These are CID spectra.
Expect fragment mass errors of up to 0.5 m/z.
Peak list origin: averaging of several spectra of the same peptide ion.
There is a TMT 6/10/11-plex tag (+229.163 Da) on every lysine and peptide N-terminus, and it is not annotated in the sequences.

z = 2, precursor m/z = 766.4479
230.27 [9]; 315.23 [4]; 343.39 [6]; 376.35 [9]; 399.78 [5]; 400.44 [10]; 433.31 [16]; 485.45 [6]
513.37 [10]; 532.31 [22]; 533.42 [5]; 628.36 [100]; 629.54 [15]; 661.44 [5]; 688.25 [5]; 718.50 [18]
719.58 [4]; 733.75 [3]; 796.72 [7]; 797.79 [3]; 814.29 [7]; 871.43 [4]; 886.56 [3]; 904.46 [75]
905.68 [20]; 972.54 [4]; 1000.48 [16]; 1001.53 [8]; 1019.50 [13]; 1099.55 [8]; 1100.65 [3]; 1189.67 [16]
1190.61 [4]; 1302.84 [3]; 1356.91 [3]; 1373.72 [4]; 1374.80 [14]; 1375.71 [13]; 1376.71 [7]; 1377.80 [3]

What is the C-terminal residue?
It is lysine (K).

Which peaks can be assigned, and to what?
376.35 y1 +K
433.31 y2 +G
532.31 y3 +V
661.44 y4 +E
718.50 y5 +G
904.46 y6 +W
1019.50 y7 +D
1189.67 y9 +GI
343.39 b1 +L
400.44 b2 +G
513.37 b3 +I
628.36 b4 +D
814.29 b5 +W
871.43 b6 +G
1000.48 b7 +E
1099.55 b8 +V
886.56 y6-H2O
315.23 a1
485.45 a3
972.54 a7
533.42 y3 13C
629.54 b4 13C
719.58 y5 13C
1001.53 b7 13C
1100.65 b8 13C
1190.61 y9 13C

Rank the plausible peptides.
LGIDWGEVGK
Confidence: almost certain, 99%

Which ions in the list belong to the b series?
b1, b2, b3, b4, b5, b6, b7 and b8.

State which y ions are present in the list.
y1, y2, y3, y4, y5, y6, y7 and y9.

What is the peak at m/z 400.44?
m/z 400.44 corresponds to b2, i.e. the first 2 residues (LG), charge 1+.